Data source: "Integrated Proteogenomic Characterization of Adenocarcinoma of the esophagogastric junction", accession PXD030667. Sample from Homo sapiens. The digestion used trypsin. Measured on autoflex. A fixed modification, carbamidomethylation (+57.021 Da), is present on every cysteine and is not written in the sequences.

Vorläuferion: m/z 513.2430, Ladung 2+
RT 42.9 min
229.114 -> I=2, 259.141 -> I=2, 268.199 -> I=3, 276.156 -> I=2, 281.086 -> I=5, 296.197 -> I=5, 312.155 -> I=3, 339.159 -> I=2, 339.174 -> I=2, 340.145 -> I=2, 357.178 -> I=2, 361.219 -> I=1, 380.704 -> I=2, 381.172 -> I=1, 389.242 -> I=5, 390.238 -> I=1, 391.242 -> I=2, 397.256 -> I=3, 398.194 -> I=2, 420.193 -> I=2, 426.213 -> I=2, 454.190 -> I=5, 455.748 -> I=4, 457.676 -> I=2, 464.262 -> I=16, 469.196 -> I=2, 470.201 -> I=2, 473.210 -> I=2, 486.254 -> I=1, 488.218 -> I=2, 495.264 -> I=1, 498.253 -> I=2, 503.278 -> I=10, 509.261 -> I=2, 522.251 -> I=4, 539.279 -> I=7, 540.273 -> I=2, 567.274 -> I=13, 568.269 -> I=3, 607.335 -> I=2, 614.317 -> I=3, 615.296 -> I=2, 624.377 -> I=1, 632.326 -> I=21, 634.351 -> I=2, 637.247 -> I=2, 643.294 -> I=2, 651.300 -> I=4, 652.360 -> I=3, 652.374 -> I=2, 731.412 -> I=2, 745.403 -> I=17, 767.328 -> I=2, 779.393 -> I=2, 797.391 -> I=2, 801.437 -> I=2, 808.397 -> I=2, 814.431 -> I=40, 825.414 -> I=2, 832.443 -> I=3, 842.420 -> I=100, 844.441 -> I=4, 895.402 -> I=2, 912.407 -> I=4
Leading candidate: LS(ph)LENLEK (0.99)
PTMs: phosphorylation on S2
Molecular formula: C41H73N10O18P
Precursor error: -12.4 ppm
Matched intensity: 41%
Bonds covered: 6 of 7
Protein match: Phosphatidylinositide phosphatase SAC2 (INPP5F, Q9Y2H2)
Location: 667-674
Observed mass: 1024.471 Da
Labelled peaks: y2 (276.156); b2 (281.086); b3-H3PO4 (296.197); int. LEN (357.178); y3 (389.242); prec-H3PO4 2+ (464.262); y4-NH3 (486.254); y4 (503.278); b5-H3PO4 (539.279); y5-H2O (614.317); y5-NH3 (615.296); y5 (632.326); b5 (637.247); b6-H3PO4 (652.360); y6 (745.403); y7-H3PO4 (814.431); y7 (912.407)